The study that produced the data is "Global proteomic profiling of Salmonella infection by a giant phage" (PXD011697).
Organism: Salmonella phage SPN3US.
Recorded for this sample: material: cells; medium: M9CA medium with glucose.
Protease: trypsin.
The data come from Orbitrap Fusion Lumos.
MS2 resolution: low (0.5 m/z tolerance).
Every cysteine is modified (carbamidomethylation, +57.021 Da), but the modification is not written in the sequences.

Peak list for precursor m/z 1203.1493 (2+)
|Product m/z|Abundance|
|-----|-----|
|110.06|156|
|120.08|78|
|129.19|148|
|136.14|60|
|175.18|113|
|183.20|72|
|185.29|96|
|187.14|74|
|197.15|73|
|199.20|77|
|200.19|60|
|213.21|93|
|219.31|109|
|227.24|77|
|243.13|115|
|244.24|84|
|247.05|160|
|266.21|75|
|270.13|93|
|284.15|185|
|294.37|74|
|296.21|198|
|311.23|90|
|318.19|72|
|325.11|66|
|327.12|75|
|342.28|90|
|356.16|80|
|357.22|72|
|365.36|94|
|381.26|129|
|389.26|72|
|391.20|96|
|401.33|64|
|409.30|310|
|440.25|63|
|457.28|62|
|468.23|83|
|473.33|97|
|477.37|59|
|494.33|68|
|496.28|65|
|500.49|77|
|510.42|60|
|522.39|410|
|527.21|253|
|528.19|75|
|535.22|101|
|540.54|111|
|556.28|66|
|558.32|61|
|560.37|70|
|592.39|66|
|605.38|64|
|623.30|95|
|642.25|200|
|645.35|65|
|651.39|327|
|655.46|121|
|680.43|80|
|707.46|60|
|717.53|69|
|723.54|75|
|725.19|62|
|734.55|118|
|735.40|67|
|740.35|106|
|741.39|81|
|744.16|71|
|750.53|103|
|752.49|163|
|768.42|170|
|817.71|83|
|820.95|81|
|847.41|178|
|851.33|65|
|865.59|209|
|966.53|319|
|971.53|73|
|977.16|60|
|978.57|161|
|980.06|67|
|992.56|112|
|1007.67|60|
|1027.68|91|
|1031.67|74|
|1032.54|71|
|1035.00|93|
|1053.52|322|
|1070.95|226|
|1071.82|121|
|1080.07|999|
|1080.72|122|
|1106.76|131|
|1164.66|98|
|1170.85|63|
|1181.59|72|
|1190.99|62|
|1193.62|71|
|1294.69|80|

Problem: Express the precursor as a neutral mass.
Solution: Multiplying (m/z − 1.00728) by 2 gives a neutral mass of 2404.284 Da.

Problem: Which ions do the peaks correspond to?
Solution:
ion	m/z
y19²⁺	1080.07
y9	1053.52
y8	966.53
y4	527.21
y5	642.25
y2	284.15
b7	768.42
b2	247.05
H immonium	110.06
b6	655.46
b7-H2O	750.53
y11	1294.69
y4 iso1	528.19
y2-H2O	266.21
y18²⁺	1031.67
y10	1181.59
y7-H2O	851.33

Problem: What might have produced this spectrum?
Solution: FVPPTLIETILQSPQVDNEHK (90%)